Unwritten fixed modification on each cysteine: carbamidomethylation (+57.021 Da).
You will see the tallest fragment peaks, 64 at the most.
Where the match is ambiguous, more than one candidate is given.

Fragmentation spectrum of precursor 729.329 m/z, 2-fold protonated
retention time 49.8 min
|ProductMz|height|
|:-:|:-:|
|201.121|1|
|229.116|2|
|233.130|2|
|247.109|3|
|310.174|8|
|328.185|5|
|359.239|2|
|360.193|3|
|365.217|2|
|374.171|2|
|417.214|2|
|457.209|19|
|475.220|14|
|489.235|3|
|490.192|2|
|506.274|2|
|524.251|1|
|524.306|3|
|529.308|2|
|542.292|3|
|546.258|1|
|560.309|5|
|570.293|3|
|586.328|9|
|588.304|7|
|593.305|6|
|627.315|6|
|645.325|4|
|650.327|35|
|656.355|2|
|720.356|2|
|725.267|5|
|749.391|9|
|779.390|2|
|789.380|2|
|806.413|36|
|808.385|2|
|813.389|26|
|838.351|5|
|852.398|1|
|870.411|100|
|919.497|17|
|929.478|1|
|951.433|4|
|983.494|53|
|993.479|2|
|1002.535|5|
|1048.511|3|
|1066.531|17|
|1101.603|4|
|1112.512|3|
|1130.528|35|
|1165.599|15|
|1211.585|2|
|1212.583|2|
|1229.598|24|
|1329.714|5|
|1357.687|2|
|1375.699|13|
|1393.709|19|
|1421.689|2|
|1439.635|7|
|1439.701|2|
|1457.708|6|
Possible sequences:
1. QSYQLLCMDGSR (90%)
Modified residues: only the fixed ones; Chemical formula: C59H96N18O21S2; Calculated monoisotopic mass: 1456.6439 Da; Bond coverage: 3 of 11; Observed mass: 1456.643 Da
Marked peaks:
ion	m/z
y6	725.267
y7 +L	838.351
y8 +L	951.433
b4-NH3	490.192
Probably co-isolated: EVVM[+15.9949]LGYGSM[+15.9949]IAR/2 at m/z 729.36, with b3 328.185, y3 359.239, b4 475.220, y4 506.274, b5 588.304, y5 593.305, b6 645.325, y6 650.327, b7 808.385, y7 813.389, y8 870.411, y9 983.494, y10 1130.528, y11 1229.598

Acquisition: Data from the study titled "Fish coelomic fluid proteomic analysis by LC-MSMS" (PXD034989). Proteolysis: trypsin. The spectra were recorded on timsTOF Pro.